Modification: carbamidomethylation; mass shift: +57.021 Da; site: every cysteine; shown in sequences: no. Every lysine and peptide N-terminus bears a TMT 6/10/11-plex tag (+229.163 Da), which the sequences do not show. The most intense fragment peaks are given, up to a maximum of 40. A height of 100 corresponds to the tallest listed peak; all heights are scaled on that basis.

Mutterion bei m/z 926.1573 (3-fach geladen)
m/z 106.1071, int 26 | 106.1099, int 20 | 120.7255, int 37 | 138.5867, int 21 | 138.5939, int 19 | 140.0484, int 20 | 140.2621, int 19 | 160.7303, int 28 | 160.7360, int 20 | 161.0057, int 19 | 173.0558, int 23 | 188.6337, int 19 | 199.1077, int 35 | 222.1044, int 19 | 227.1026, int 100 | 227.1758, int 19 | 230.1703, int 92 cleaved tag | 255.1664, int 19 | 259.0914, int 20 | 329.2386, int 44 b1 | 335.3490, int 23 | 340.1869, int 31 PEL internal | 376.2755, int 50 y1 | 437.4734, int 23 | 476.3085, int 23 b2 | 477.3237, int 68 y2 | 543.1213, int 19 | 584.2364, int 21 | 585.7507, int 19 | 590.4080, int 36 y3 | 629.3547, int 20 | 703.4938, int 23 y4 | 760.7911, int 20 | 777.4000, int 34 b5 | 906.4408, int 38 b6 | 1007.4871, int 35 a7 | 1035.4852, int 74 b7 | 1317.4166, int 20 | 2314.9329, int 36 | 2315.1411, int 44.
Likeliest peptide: VFGEDEEIGDDEVAPELLITK [90%]
Chemical formula: C118[13C]8H200N24[15N]2O43
Calculated mass: 2775.4472 Da
Precursor error: +1.0 ppm
Share of listed intensity explained: 43%
Taxon: Drosophila melanogaster
Measured neutral mass: 2775.450 Da
Residues whose order the peaks leave open: G3-D5, I8-L17

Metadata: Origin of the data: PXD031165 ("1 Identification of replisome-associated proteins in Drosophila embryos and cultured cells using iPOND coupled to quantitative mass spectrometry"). Biological source: Drosophila melanogaster. Recorded for this sample: material: whole embryos; time: 3-5 h after egg laying (post-MZT); extract: iPOND streptavidin pull-down of EdU-labelled nascent chromatin; multiplexed conditions: EdU pulse and thymidine chase replicates. The digest was prepared with trypsin. The experiment used HCD for fragmentation.